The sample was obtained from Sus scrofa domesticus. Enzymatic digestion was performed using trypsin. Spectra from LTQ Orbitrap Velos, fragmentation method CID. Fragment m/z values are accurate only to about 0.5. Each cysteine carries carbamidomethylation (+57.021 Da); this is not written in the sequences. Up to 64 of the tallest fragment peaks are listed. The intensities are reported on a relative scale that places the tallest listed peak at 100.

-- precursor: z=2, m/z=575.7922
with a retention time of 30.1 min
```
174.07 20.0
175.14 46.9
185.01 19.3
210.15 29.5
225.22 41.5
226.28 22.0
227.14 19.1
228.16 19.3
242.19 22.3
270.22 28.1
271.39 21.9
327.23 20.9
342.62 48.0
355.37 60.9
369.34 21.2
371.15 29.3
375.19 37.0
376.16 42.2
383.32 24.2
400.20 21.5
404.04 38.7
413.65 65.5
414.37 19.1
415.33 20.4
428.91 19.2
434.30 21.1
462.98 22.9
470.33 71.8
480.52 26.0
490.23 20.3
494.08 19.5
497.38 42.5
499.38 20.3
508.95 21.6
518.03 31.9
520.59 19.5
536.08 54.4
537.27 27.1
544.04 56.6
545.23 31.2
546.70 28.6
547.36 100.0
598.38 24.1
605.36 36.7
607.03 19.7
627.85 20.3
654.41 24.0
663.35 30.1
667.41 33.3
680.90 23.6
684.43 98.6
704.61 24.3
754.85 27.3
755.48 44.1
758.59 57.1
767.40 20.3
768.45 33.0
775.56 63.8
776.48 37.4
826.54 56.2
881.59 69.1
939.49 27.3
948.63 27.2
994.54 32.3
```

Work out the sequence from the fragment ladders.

The precursor appears at m/z 575.7922 with charge 2+; its neutral mass is 1149.570 Da.

Starting from water plus a proton (19.018), the y series reads from the C-terminus:
y1 175.14: +156.12 = R
y(n) 654.41: +479.27 = residues left unassigned
y(n) 768.45: +114.04 = N
y(n) 881.59: +113.14 = L/I
y(n) 994.54: +112.95 = L/I
Whole peptide (MH+) minus the last y ion: 156.04 = R

b ladder (N-terminus first), start = proton (1.007):
b2 270.22: +269.21 = possibly L/I + R (order not shown)
b3 383.32: +113.10 = L/I
b4 497.38: +114.06 = N
b5 598.38: +101.00 = T
b6 758.59: +160.21 = C(+57.02)
From the last b ion up to MH+ less water: 373.98 = residues left unassigned

Joining the ladders at b 758.59 and y 175.14: 217.85 = possibly A + F, or A + M(+15.99), or M + S (order not shown)

These singly charged ions give only part of the sequence: RLLNTC(217.85 Da)R. L = Leu or Ile.

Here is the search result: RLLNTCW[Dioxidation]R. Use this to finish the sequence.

W[Dioxidation] accounts for the 217.85 gap (calc. 218.069).
Its calculated mass is 1149.571 Da, and the precursor gives 1149.570.

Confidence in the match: highly likely, 90%
Peak annotations: 175.14 [y1+], 242.19 [a2+], 270.22 [b2+], 355.37 [a3+], 375.19 [y2-H2O+], 383.32 [b3+], 497.38 [b4+], 598.38 [b5+], 654.41 [y4+], 758.59 [b6+], 768.45 [y5+], 881.59 [y6+], 994.54 [y7+]